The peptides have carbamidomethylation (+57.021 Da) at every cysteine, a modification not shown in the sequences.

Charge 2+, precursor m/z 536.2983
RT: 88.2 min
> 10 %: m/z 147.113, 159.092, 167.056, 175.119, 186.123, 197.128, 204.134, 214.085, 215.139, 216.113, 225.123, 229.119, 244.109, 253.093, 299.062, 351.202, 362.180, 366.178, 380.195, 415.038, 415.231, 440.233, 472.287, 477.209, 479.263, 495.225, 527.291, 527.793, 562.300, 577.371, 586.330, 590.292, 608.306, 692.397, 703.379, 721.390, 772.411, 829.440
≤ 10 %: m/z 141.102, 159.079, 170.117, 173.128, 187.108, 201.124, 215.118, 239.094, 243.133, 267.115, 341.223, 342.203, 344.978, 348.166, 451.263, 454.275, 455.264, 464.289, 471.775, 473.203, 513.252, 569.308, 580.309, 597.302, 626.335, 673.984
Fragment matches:
147.113  y1
204.134  y2
351.202  y3
464.289  y4
577.371  y5
692.397  y6
415.231  y7++
471.775  y8++
243.133  b2
380.195  b3
495.225  b4
608.306  b5
721.390  b6
186.123  y2-H2O
187.108  y2-NH3
225.123  b2-H2O
362.180  b3-H2O
477.209  b4-H2O
590.292  b5-H2O
703.379  b6-H2O
215.139  a2
580.309  a5
527.291  precursor-H2O++
201.124  internal DI-CO
229.119  internal DI
253.093  internal HD
342.203  internal DIL
366.178  internal IHD
479.263  internal IHDI
527.793  precursor-H2O++ isotope
Top candidate: EIHDILFGK
Reliability: probable
Modifications: none; Elemental formula: C50H78N12O14; Matched intensity: 56%; Protein's organism: Bdellovibrio bacteriovorus; Neutral mass: 1070.582 Da; Residues whose order the peaks leave open: none

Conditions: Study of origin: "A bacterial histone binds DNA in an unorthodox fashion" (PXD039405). Sample conditions: organism: Bdellovibrio bacteriovorus; material: cells; extract: whole cell extract; method: Q Exactive, HCD, 120 min gradient. Protein cleavage by trypsin. The method of fragmentation was HCD.